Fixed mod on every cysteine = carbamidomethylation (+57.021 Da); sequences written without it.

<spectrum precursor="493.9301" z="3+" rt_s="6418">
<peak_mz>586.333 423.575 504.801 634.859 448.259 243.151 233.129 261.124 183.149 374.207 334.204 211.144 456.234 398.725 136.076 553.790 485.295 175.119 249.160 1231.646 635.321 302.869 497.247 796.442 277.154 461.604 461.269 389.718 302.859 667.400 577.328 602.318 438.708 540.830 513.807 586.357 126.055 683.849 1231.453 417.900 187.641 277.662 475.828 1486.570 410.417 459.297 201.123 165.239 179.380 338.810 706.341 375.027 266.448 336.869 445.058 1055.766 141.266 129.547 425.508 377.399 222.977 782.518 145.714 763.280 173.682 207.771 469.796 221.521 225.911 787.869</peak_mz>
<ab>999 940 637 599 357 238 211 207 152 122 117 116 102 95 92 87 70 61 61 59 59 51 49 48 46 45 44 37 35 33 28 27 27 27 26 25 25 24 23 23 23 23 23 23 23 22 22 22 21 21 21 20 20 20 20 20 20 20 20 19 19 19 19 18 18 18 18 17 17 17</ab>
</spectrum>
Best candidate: LPYLVELS(+79.97)PGRR
Assignment confidence: almost certain, 99%
Next best: none found
PTMs: phosphorylation on S8
Monoisotopic mass: 1478.7647 Da
Matched intensity: 72%
Bonds covered: 7 of 11
Protein: Afadin (AFDN, P55196)
Residues: 384-395
Protein's organism: Homo sapiens
Precursor neutral mass: 1478.768 Da
Order not fixed by the main ion series: E6-S8, P9-R11
Peak annotations: 136.076 (Imm-Y), 175.119 (y1), 183.149 (a2), 211.144 (b2), 233.129 (internal-PY-CO), 243.151 (y4^2+), 249.160 (internal-YL-CO), 261.124 (internal-PY), 277.154 (internal-YL), 277.662 (y5-H3PO4^2+), 334.204 (y6-H3PO4^2+), 374.207 (b3), 398.725 (y7-H3PO4^2+), 438.708 (y7-H2O^2+), 448.259 (y8-H3PO4^2+), 456.234 (y11^3+), 461.269 (parent-H3PO4^3+), 461.604 (parent-H3PO4^3+ 13C), 485.295 (y4), 497.247 (y8^2+), 504.801 (y9-H3PO4^2+), 553.790 (y9^2+), 586.333 (y10-H3PO4^2+), 586.357 (b5), 602.318 (internal-PYLVE), 634.859 (y11-H3PO4^2+), 635.321 (y10^2+), 667.400 (y6-H3PO4), 683.849 (y11^2+), 796.442 (y7-H3PO4)

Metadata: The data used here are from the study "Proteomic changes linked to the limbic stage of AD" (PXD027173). The biological material was derived from Homo sapiens. Sample details: material: brain tissue, entorhinal cortex; clinical group: Alzheimer's disease (Braak stage III-IV); extract: Fe(III)-IMAC phosphopeptide enrichment. Digestion protease: trypsin. MS/MS on Q Exactive HF, fragmentation by HCD.